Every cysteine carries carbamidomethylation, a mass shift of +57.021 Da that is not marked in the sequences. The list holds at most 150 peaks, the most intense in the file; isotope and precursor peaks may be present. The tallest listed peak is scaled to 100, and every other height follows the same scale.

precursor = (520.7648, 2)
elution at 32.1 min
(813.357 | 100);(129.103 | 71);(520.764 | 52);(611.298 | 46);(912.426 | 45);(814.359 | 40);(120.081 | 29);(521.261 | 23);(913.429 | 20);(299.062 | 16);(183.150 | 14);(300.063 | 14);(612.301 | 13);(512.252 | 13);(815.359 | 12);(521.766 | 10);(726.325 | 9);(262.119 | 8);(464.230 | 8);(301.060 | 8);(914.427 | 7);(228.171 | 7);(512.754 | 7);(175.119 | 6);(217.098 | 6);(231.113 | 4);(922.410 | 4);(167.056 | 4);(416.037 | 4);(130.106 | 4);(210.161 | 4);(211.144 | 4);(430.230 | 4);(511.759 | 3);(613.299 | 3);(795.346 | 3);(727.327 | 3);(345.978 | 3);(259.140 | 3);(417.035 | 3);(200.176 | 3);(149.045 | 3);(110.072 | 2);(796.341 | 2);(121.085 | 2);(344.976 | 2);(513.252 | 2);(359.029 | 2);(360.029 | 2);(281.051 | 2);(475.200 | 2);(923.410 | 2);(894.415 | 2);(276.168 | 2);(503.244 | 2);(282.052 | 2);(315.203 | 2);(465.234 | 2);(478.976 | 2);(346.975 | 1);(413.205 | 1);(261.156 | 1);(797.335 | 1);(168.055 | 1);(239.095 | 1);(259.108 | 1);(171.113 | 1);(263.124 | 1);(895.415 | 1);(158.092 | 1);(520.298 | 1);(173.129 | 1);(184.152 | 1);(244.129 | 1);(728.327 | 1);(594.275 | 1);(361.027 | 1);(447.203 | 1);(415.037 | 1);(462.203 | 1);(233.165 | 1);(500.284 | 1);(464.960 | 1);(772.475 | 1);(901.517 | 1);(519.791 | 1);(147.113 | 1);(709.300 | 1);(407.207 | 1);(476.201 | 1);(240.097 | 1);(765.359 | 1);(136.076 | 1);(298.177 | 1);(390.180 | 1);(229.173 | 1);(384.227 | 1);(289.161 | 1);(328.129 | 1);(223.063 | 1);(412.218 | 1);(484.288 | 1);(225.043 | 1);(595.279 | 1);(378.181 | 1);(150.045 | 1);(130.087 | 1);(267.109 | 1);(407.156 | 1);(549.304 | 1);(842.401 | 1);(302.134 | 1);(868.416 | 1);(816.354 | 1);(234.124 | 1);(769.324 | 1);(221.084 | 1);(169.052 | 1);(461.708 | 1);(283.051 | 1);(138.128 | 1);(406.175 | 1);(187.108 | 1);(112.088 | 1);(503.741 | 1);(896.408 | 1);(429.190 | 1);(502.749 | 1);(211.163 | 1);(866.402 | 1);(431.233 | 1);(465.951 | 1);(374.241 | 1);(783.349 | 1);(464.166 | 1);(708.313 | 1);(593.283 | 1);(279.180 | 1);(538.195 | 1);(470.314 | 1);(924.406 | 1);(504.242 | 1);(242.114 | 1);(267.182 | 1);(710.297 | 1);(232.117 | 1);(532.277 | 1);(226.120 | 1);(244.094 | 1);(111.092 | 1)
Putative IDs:
1. KVSDFGMTR, probability 99%
Elemental formula: C44H73N13O14S
Precursor error: +2.9 ppm
Explained intensity: 68%
Observed mass: 1039.515 Da
Peaks accounted for:
  175.12 y1
  276.17 y2
  407.21 y3
  464.23 y4
  611.30 y5
  726.33 y6
  813.36 y7
  912.43 y8
  228.17 b2
  315.20 b3
  430.23 b4
  765.36 b7
  866.40 b8
  158.09 y1-NH3
  259.14 y2-NH3
  390.18 y3-NH3
  447.20 y4-NH3
  593.28 y5-H2O
  594.28 y5-NH3
  708.31 y6-H2O
  709.30 y6-NH3
  795.35 y7-H2O
  894.42 y8-H2O
  210.16 b2-H2O
  211.14 b2-NH3
  298.18 b3-NH3
  412.22 b4-H2O
  413.21 b4-NH3
  200.18 a2
  511.76 prec-H2O++
  512.25 prec-NH3++
  520.76 prec++
  187.11 int VS
  302.13 int VSD
  407.16 int SDFG
  112.09 immonium R-NH3
  120.08 immonium F
  121.09 immonium F isotope
  211.16 b2-H2O isotope
  229.17 b2 isotope
  431.23 b4 isotope
  465.23 y4 isotope
  512.75 prec-NH3++ isotope
  513.25 prec-NH3++ 2nd isotope
  521.26 prec++ isotope
  521.77 prec++ 2nd isotope
  595.28 y5-NH3 isotope
  612.30 y5 isotope
  613.30 y5 2nd isotope
  710.30 y6-NH3 isotope
  727.33 y6 isotope
  728.33 y6 2nd isotope
  814.36 y7 isotope
  815.36 y7 2nd isotope
  895.42 y8-H2O isotope
  913.43 y8 isotope
  914.43 y8 2nd isotope

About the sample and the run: Organism: Homo sapiens. Fragmentation type: HCD.